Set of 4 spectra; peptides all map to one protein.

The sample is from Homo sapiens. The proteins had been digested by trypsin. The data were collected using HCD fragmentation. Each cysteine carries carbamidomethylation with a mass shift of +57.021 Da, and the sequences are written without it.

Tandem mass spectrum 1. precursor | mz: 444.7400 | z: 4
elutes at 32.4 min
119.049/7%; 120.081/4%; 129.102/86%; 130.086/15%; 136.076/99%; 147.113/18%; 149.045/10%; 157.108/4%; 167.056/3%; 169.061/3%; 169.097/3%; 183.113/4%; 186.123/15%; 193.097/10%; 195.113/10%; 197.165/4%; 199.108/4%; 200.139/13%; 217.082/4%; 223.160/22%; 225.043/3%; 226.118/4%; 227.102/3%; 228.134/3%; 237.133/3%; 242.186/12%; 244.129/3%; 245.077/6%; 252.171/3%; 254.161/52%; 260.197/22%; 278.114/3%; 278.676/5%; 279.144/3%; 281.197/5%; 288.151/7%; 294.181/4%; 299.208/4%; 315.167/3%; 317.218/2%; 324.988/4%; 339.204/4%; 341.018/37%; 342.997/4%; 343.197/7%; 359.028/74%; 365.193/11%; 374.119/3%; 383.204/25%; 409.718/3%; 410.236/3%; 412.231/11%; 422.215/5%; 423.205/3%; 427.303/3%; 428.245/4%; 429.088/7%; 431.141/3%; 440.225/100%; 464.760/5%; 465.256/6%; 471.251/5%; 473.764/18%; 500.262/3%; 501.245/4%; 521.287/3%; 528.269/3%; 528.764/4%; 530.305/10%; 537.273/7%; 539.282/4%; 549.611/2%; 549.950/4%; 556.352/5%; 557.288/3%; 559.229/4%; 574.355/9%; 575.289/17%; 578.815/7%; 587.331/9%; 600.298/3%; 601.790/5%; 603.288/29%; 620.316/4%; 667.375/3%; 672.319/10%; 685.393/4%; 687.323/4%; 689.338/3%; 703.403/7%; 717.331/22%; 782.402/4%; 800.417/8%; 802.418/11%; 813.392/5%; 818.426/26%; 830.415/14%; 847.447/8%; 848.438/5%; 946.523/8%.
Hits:
  RPEGYNLKDEEGKLK (secure, 99%)
Interpreted peaks:
129.102	y1-18
130.086	y1-17
136.076	imm. Y
147.113	y1
186.123	int(GK)
199.108	int(PE-28)
200.139	int(NL-28)
217.082	int(DE-28)
223.160	y4(2+)
227.102	int(PE)
228.134	int(NL)
237.133	b2-17
242.186	y2-18
244.129	int(KD)
245.077	int(DE)
254.161	b2
260.197	y2
278.114	int(YN)
278.676	y5-18(2+)
299.208	int(GKL)
315.167	int(EGK)
343.197	y6-18(2+)
365.193	b3-18
374.119	int(DEE)
383.204	b3
409.718	y7(2+)
412.231	a4
422.215	b4-18
427.303	y4-18
431.141	int(DEEG)
440.225	b4
464.760	y8-18(2+)
473.764	y8(2+)
528.269	b9-18(2+)
528.764	b9-17(2+)
530.305	y9(2+)
537.273	b9(2+)
574.355	y5
578.815	y10-17(2+)
587.331	y10(2+)
601.790	b10(2+)
603.288	b5
685.393	y6-18
689.338	a6
703.403	y6
717.331	b6
800.417	y7-18
802.418	a7
813.392	b7-17
818.426	y7
830.415	b7
946.523	y8

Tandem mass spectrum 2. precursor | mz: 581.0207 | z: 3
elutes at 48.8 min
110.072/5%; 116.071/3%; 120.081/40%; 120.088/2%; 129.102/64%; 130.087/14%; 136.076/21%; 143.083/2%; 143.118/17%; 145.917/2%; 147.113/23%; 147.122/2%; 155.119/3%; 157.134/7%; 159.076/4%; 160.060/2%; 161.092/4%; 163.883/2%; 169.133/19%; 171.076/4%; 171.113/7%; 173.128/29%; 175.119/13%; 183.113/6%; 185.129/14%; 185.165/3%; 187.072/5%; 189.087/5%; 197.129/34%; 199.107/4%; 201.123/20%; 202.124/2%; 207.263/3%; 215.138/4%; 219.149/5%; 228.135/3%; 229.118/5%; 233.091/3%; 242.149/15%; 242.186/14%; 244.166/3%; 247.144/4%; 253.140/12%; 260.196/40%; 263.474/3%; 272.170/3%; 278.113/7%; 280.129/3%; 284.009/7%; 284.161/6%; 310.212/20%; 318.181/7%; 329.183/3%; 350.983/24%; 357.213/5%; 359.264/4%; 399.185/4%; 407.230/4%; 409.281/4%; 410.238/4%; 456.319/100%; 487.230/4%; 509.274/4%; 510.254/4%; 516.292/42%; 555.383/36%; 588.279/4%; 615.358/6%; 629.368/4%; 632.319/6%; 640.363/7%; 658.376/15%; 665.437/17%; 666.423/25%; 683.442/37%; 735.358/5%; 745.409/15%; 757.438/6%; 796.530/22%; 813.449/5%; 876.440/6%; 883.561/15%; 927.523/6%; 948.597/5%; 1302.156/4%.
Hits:
  LKDLSTVTSLQVPVLK (secure, 99%)
Interpreted peaks:
129.102	y1-18
130.087	y1-17
147.113	y1
242.186	b2
260.196	y2
310.212	int(PVL)
329.183	int(SLQ)
357.213	b3
359.264	y3
409.281	int(VPVL)
456.319	y4
555.383	y5
640.363	b6-18
658.376	b6
666.423	y6-17
683.442	y6
757.438	b7
796.530	y7
883.561	y8
927.523	b9-18

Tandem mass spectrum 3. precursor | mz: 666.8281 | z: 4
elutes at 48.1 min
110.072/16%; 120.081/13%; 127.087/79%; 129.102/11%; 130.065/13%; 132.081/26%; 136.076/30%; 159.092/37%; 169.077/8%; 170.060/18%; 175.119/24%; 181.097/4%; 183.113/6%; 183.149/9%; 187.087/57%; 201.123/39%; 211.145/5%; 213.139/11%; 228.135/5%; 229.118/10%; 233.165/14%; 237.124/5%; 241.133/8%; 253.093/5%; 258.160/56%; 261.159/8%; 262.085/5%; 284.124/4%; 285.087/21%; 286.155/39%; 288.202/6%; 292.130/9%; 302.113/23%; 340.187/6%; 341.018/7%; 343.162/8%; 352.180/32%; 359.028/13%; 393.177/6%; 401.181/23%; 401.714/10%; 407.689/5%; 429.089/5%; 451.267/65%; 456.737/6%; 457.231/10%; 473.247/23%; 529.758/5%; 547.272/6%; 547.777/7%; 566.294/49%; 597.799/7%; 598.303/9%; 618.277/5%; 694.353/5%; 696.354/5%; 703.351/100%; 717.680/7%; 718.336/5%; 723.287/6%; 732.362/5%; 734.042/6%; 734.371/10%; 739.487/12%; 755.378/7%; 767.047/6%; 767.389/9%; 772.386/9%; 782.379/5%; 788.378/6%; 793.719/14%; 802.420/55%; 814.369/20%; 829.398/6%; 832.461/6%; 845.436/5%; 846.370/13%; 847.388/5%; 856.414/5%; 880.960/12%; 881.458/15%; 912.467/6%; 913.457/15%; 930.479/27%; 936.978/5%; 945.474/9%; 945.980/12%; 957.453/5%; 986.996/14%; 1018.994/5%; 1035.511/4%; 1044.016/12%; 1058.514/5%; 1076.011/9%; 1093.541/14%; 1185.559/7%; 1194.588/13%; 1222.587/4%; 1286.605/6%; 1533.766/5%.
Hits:
  VWDLNM[+15.9949]EARPIETYQVHDYLR (secure, 99%)
Interpreted peaks:
110.072	imm. H
136.076	imm. Y
159.092	imm. W
175.119	y1
183.149	int(PI-28)
201.123	int(DL-28)
211.145	int(PI)
228.135	int(LN)
229.118	int(DL)
253.093	int(HD)
258.160	a2
262.085	int(NM[+15.9949])
286.155	b2
288.202	y2
292.130	int(YQ)
302.113	int(WD)
340.187	int(PIE)
343.162	int(DLN)
352.180	y5(2+)
393.177	int(TYQ)
401.181	b3
401.714	y6(2+)
451.267	y3
456.737	y7-18(2+)
457.231	y7-17(2+)
547.272	y8(2+)
547.777	y8(2+) M+1
566.294	y4
597.799	y9(2+)
598.303	y9(2+) M+1
703.351	y5
717.680	y17(3+)
755.378	y18(3+)
767.389	y12(2+)
793.719	y19(3+)
802.420	y6
845.436	y13(2+)
880.960	y14(2+)
881.458	y14(2+) M+1
912.467	y7-18
913.457	y7-17
930.479	y7
945.474	y15(2+)
945.980	y15(2+) M+1
986.996	y16-64(2+)
1018.994	y16(2+)
1044.016	y17-64(2+)
1076.011	y17(2+)
1093.541	y8
1194.588	y9
1533.766	y12

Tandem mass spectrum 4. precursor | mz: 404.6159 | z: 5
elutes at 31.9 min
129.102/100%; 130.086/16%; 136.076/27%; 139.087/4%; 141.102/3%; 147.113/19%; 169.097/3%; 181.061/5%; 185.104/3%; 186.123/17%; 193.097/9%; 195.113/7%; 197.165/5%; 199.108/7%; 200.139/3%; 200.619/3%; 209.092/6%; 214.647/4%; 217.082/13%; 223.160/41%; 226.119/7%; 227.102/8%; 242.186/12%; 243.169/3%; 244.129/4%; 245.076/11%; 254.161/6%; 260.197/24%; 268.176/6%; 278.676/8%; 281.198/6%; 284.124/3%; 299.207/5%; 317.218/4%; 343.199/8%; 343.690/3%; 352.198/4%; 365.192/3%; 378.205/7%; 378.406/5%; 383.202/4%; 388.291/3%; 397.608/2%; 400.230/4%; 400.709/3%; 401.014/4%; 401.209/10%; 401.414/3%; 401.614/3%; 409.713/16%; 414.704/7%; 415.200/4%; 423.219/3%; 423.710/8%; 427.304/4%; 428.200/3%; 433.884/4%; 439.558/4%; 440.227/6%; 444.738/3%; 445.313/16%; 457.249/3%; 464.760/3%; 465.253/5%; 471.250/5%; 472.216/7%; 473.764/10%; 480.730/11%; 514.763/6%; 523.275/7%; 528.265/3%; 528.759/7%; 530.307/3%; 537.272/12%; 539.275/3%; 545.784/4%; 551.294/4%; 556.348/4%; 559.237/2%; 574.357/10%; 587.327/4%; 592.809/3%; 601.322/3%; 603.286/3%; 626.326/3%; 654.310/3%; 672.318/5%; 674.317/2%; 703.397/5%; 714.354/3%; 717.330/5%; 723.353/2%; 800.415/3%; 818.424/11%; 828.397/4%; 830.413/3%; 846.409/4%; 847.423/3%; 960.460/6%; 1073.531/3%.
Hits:
  DKRPEGYNLKDEEGKLK (secure, 99%)
Interpreted peaks:
129.102	y1-18
130.086	y1-17
136.076	imm. Y
147.113	y1
186.123	int(GK)
200.619	b3(2+)
214.647	y4-17(2+)
217.082	int(DE-28)
223.160	y4(2+)
226.119	b2-18
227.102	b2-17
242.186	y2-18
243.169	y2-17
244.129	b2
245.076	int(DE)
254.161	int(RP)
260.197	y2
278.676	y5-18(2+)
284.124	int(PEG)
299.207	int(GKL)
343.199	y6-18(2+)
343.690	y6-17(2+)
383.202	b3-17
388.291	y3
400.230	b3
400.709	y7-18(2+)
401.014	prec-18(5+)
409.713	y7(2+)
414.704	b7-18(2+)
415.200	b7-17(2+)
423.710	b7(2+)
427.304	y4-18
439.558	b11(3+)
440.227	int(RPEG)
445.313	y4
464.760	y8-18(2+)
465.253	y12(3+)
472.216	b8-17(2+)
473.764	y8(2+)
480.730	b8(2+)
528.265	b9-18(2+)
528.759	b9-17(2+)
530.307	y9(2+)
537.272	b9(2+)
556.348	y5-18
574.357	y5
587.327	y10(2+)
592.809	b10-17(2+)
601.322	b10(2+)
626.326	b5
674.317	int(PEGYNL)
703.397	y6
714.354	b12-18(2+)
723.353	b12(2+)
800.415	y7-18
818.424	y7
828.397	b7-18
846.409	b7
960.460	b8
1073.531	b9

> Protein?
Serine/threonine-protein phosphatase 2A 55 kDa regulatory subunit B gamma isoform (PPP2R2C, Q9Y2T4).

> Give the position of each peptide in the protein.
DKRPEGYNLKDEEGKLK (124-140), RPEGYNLKDEEGKLK (126-140), LKDLSTVTSLQVPVLK (139-154), VWDLNMEARPIETYQVHDYLR (306-326).

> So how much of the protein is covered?
52 of 447 residues (12%).